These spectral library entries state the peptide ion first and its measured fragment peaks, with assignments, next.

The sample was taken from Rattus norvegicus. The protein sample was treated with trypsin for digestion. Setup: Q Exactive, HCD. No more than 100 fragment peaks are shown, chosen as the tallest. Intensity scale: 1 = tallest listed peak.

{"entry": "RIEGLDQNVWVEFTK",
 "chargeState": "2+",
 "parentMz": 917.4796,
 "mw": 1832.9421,
 "mzs": [1025.536, 159.091, 1439.722, 248.160, 1310.668, 684.367, 395.229, 524.271, 1211.612, 389.185, 147.113, 212.103, 276.102, 623.336, 926.468, 809.422, 1282.690, 635.304, 997.542, 908.962, 399.234, 1117.492, 1586.809, 175.119, 506.261, 486.267, 1587.787, 249.124, 1223.580, 415.197, 230.150, 606.312, 1150.585, 165.070, 1051.511, 908.472, 325.188, 1185.521, 1122.536, 922.463, 229.119, 286.154, 1183.615, 1072.433, 1268.563, 812.421, 513.270, 1181.619, 1411.738, 1332.556, 1381.648, 569.338, 360.156, 1687.844, 655.849, 253.130, 1558.764, 212.300, 793.417, 437.253, 201.124, 1278.619, 959.428, 1100.477, 1445.646, 258.162, 242.114, 1328.599, 905.417, 244.165, 464.241, 1435.713, 1659.849, 423.225, 1705.831, 167.082, 269.127, 213.087, 1133.545, 1265.633, 215.139, 169.097, 197.128, 173.093, 1049.559, 877.413, 221.128, 1008.501, 1276.590, 300.818, 240.136, 375.233, 1160.553, 1194.590, 1027.530, 235.119, 900.455, 300.787, 1293.658, 288.200],
 "intensities": [1.00, 0.75, 0.68, 0.64, 0.64, 0.60, 0.58, 0.52, 0.51, 0.39, 0.38, 0.33, 0.32, 0.30, 0.29, 0.29, 0.27, 0.26, 0.25, 0.22, 0.22, 0.21, 0.20, 0.19, 0.17, 0.17, 0.16, 0.16, 0.16, 0.16, 0.16, 0.15, 0.15, 0.15, 0.14, 0.14, 0.14, 0.13, 0.13, 0.13, 0.13, 0.13, 0.12, 0.12, 0.11, 0.11, 0.11, 0.11, 0.11, 0.11, 0.10, 0.10, 0.10, 0.10, 0.10, 0.10, 0.09, 0.09, 0.08, 0.08, 0.08, 0.08, 0.08, 0.08, 0.08, 0.08, 0.08, 0.07, 0.07, 0.07, 0.07, 0.07, 0.07, 0.07, 0.07, 0.07, 0.06, 0.06, 0.06, 0.06, 0.06, 0.06, 0.06, 0.06, 0.06, 0.06, 0.06, 0.06, 0.06, 0.06, 0.06, 0.06, 0.06, 0.06, 0.06, 0.06, 0.06, 0.06, 0.05, 0.05],
 "annotation": ["b9", "imm(W)", "b12", "y2", "b11", "b6", "y3", "y4", "b10", "", "y1", "", "", "y5", "b8", "y6", "a11", "", "a9", "p-17^2+", "b3", "", "b13", "", "y4-18", "", "", "int FT", "", "int WVE", "y2-18", "b10^2+", "y9", "", "", "y7", "", "", "", "", "int LD", "int VW", "a10", "", "", "b7", "b9^2+", "", "a12", "", "", "b5", "", "b14", "b11^2+", "", "", "", "", "", "int LD-28", "", "", "", "", "", "", "", "", "", "", "y12", "y14-18", "", "", "", "", "", "y9-17", "y10", "", "", "", "", "", "", "int FT-28", "b9-17", "", "", "", "", "", "b10-17", "", "", "", "", "b11-17", ""]}
Confidence: near certain, 99%

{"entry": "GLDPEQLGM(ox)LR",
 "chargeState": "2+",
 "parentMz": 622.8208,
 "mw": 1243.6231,
 "mzs": [312.178, 200.139, 175.119, 228.134, 143.118, 787.459, 492.259, 183.113, 155.118, 959.503, 1262.733, 819.456, 171.113, 480.253, 227.104, 733.402, 141.102, 147.113, 1261.730, 305.132, 895.495, 605.339, 171.148, 199.107, 786.946, 158.092, 862.438, 146.096, 783.925, 981.476, 428.260, 355.160, 669.402, 201.122, 173.128, 286.139, 213.086, 1075.514, 540.282, 1076.622, 1190.682, 819.935, 300.790, 314.171, 751.929, 798.450, 200.119, 169.133, 299.169, 1263.703, 197.127, 288.203, 185.165, 244.165, 175.103, 333.125, 640.363, 818.941, 240.134, 234.144, 155.081, 541.347, 960.477, 1255.659, 753.355, 211.108, 1074.523, 212.102, 277.140, 1045.452, 211.144, 998.556, 1223.675, 294.166, 817.347, 212.692, 956.501, 271.102, 185.091, 159.113, 242.149, 213.160, 480.749, 825.410, 561.278, 300.825, 258.144, 448.151, 253.500, 261.156, 212.711, 253.093, 580.246, 848.979, 261.939, 611.330, 185.128, 157.108, 713.611, 644.077],
 "intensities": [1.00, 0.96, 0.76, 0.30, 0.25, 0.24, 0.20, 0.19, 0.19, 0.18, 0.18, 0.16, 0.16, 0.15, 0.15, 0.15, 0.14, 0.14, 0.14, 0.14, 0.13, 0.13, 0.12, 0.12, 0.11, 0.10, 0.10, 0.09, 0.08, 0.08, 0.08, 0.07, 0.07, 0.07, 0.07, 0.07, 0.07, 0.07, 0.07, 0.06, 0.06, 0.06, 0.06, 0.06, 0.06, 0.06, 0.06, 0.06, 0.05, 0.05, 0.05, 0.05, 0.05, 0.05, 0.05, 0.05, 0.05, 0.05, 0.04, 0.04, 0.04, 0.04, 0.04, 0.04, 0.04, 0.04, 0.04, 0.04, 0.04, 0.04, 0.04, 0.04, 0.04, 0.04, 0.04, 0.04, 0.04, 0.04, 0.04, 0.04, 0.03, 0.03, 0.03, 0.03, 0.03, 0.03, 0.03, 0.03, 0.03, 0.03, 0.03, 0.03, 0.03, 0.03, 0.03, 0.03, 0.03, 0.03, 0.03, 0.03],
 "annotation": ["", "", "y1", "", "a2", "", "y4", "", "", "y8", "", "", "b2", "y8^2+", "", "y6", "", "", "", "", "y8-64", "y5", "", "", "", "y1-17", "y7", "", "", "", "y4-64", "int PEQ", "y6-64", "", "", "b3", "", "", "", "", "", "", "", "", "", "y7-64", "", "", "int QLG", "", "", "y2", "", "", "", "", "", "", "", "", "", "y5-64", "", "", "", "", "y9", "", "", "", "", "", "", "", "", "", "", "", "", "", "", "", "", "", "", "", "a3", "", "", "", "", "", "", "", "", "", "", "y1-18", "", ""]}
Confidence: near certain, 99%

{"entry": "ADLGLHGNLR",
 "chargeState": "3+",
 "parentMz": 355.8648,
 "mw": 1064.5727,
 "mzs": [285.010, 175.119, 337.260, 459.268, 197.165, 668.344, 233.165, 145.097, 288.203, 416.266, 531.286, 227.102, 141.066, 199.181, 596.326, 201.124, 334.678, 147.113, 159.077, 327.275, 170.060, 571.284, 174.055, 158.092, 272.171, 705.379, 498.266, 503.258, 286.142, 498.337, 298.668, 268.980, 199.108, 251.150, 157.133, 766.428, 253.091, 213.087, 300.802, 499.298, 183.150, 216.135, 143.118, 173.093, 425.264, 209.104, 224.176, 187.071, 781.428, 481.241, 229.118, 519.262, 219.149, 312.179, 401.285, 185.092, 185.165, 337.186, 159.091, 197.127, 187.109, 211.144, 576.338, 172.067, 255.147, 269.980, 563.329, 212.102, 545.567, 562.316, 477.038, 215.139, 141.102, 456.255, 385.217, 445.211, 956.617, 184.116, 624.388, 297.087, 214.150],
 "intensities": [1.00, 0.91, 0.50, 0.49, 0.49, 0.45, 0.41, 0.38, 0.37, 0.36, 0.32, 0.31, 0.30, 0.27, 0.27, 0.26, 0.26, 0.24, 0.24, 0.23, 0.22, 0.22, 0.21, 0.20, 0.20, 0.20, 0.16, 0.15, 0.15, 0.15, 0.14, 0.14, 0.14, 0.14, 0.14, 0.13, 0.13, 0.12, 0.12, 0.12, 0.12, 0.11, 0.11, 0.11, 0.11, 0.11, 0.11, 0.11, 0.11, 0.11, 0.10, 0.10, 0.10, 0.10, 0.10, 0.10, 0.10, 0.09, 0.09, 0.09, 0.09, 0.09, 0.09, 0.08, 0.08, 0.08, 0.08, 0.08, 0.08, 0.08, 0.08, 0.07, 0.07, 0.07, 0.07, 0.07, 0.07, 0.07, 0.07, 0.07, 0.06],
 "annotation": ["", "y1", "", "y4", "", "", "", "", "y2", "", "", "", "", "", "y5", "", "", "", "a2", "", "", "", "", "y1-17", "", "", "", "", "", "", "y5^2+", "", "", "", "", "y7", "", "", "", "", "", "", "", "", "", "", "", "b2", "", "", "", "", "", "", "", "", "", "", "", "", "", "", "", "", "", "", "", "", "", "", "", "", "", "", "y3-17", "", "", "", "", "", ""]}
Confidence: near certain, 99%

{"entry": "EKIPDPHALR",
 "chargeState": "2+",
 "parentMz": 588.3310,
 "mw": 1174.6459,
 "mzs": [805.430, 593.351, 402.217, 201.124, 240.134, 301.187, 371.229, 401.214, 147.113, 175.118, 258.144, 724.294, 779.407, 551.294, 183.114, 646.267, 660.293, 226.120, 473.728, 215.141, 946.444, 353.221, 204.135, 533.283, 650.367, 244.166, 639.260, 272.071, 721.337, 885.396, 300.815, 212.736, 533.186, 251.150, 290.080, 229.119, 934.427, 918.513, 738.332, 570.330, 243.134, 780.400, 882.451, 261.156, 373.155, 270.182, 204.078, 555.260, 307.146, 166.061, 523.294, 788.342, 167.080, 147.076, 546.215, 1063.471, 657.334, 288.204, 794.341, 232.076, 213.087, 445.285, 212.756, 204.767, 222.125, 198.124, 219.151, 212.434, 212.710],
 "intensities": [1.00, 0.94, 0.94, 0.83, 0.79, 0.76, 0.73, 0.44, 0.36, 0.36, 0.34, 0.28, 0.24, 0.24, 0.23, 0.23, 0.23, 0.22, 0.21, 0.21, 0.21, 0.21, 0.20, 0.18, 0.17, 0.17, 0.16, 0.15, 0.15, 0.15, 0.15, 0.14, 0.14, 0.14, 0.14, 0.13, 0.13, 0.13, 0.13, 0.13, 0.13, 0.13, 0.13, 0.12, 0.11, 0.11, 0.11, 0.11, 0.10, 0.10, 0.10, 0.10, 0.10, 0.10, 0.09, 0.09, 0.08, 0.08, 0.08, 0.08, 0.08, 0.08, 0.07, 0.07, 0.07, 0.07, 0.07, 0.06, 0.06],
 "annotation": ["y7", "y5", "", "", "b2-18", "", "b3", "", "", "y1", "b2", "", "", "", "", "", "", "", "", "", "", "b3-18", "", "", "", "", "", "", "", "", "", "", "", "", "", "", "", "y8", "", "", "", "", "", "", "", "", "", "", "", "", "", "", "", "", "", "", "", "y2", "", "", "", "", "", "", "", "", "", "", ""]}
Confidence: very likely, 95%

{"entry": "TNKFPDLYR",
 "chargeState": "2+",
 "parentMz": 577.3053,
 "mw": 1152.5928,
 "mzs": [663.347, 810.412, 173.128, 175.119, 193.097, 147.112, 872.458, 171.113, 171.149, 491.260, 226.119, 143.118, 451.264, 938.503, 216.097, 201.124, 355.070, 187.108, 533.284, 158.092, 169.096, 592.341, 199.072, 580.276, 213.176, 186.124, 265.120, 157.097, 228.135, 804.414, 775.418, 953.412, 956.509, 344.192, 300.810, 326.177, 724.416, 299.173, 199.144, 888.428, 215.139, 185.056, 341.187, 566.287, 157.134, 170.474, 243.138, 221.090, 200.137],
 "intensities": [1.00, 0.42, 0.37, 0.35, 0.33, 0.32, 0.31, 0.26, 0.25, 0.24, 0.24, 0.21, 0.20, 0.20, 0.18, 0.17, 0.15, 0.14, 0.13, 0.13, 0.13, 0.11, 0.11, 0.11, 0.11, 0.10, 0.10, 0.09, 0.09, 0.09, 0.09, 0.09, 0.09, 0.09, 0.08, 0.08, 0.08, 0.08, 0.08, 0.08, 0.08, 0.07, 0.07, 0.07, 0.07, 0.07, 0.07, 0.07, 0.06],
 "annotation": ["y5", "y6", "", "y1", "", "", "", "", "", "b4", "", "", "y3", "y7", "b2", "", "", "", "", "y1-17", "", "", "b2-17", "", "", "", "", "", "", "", "", "", "", "b3", "", "b3-18", "", "", "", "", "", "", "", "y4", "", "", "", "", ""]}
Confidence: near certain, 99%